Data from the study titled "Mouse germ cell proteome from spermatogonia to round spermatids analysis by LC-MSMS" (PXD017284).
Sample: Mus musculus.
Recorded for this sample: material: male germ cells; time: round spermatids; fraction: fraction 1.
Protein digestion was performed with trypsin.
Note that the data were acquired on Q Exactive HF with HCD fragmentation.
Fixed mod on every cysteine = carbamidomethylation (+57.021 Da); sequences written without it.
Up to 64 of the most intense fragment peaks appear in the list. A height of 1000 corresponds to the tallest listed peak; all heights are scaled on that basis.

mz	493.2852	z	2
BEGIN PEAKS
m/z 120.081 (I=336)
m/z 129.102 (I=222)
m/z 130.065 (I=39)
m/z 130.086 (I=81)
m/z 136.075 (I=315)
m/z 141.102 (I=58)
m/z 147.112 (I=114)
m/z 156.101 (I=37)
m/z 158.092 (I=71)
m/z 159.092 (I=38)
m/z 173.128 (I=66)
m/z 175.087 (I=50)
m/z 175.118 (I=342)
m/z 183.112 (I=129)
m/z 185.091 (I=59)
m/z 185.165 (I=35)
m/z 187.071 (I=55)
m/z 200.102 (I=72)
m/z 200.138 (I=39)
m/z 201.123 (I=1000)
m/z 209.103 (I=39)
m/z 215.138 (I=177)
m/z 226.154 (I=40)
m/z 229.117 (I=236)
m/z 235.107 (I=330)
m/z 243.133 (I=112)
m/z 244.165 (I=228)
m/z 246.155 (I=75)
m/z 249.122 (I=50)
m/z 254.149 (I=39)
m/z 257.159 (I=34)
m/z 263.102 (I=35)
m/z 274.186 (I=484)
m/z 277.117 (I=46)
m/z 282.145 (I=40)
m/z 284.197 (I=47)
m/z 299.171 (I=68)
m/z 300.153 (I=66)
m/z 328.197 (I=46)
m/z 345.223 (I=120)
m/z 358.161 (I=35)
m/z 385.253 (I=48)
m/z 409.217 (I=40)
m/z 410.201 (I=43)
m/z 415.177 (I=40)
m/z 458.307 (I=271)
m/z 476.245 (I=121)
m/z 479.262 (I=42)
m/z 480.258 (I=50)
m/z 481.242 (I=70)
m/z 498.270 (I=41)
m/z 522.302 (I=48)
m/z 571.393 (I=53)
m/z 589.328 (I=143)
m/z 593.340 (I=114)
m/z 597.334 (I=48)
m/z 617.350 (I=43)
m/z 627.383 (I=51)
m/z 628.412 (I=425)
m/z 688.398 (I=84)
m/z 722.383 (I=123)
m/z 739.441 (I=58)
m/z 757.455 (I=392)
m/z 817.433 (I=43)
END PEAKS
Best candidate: DLEGIIVAR
Reliability: 99%
Could also be: none in contention
Theoretical neutral mass: 984.5604 Da
Precursor mass error: -4.6 ppm
Matched intensity: 46%
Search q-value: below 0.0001
Organism: Mus musculus
Precursor neutral mass: 984.556 Da
Annotated peaks: y1-NH3 = 158.092, y1 = 175.118, internal EG = 187.071, a2 = 201.123, internal LE-CO = 215.138, b2 = 229.117, internal LE = 243.133, y2 = 246.155, internal LEG-H2O = 282.145, internal GII = 284.197, internal LEG = 300.153, y3-NH3 = 328.197, y3 = 345.223, b3 = 358.161, b4 = 415.177, y4 = 458.307, y5 = 571.393, y6 = 628.412, y7-H2O = 739.441, y7 = 757.455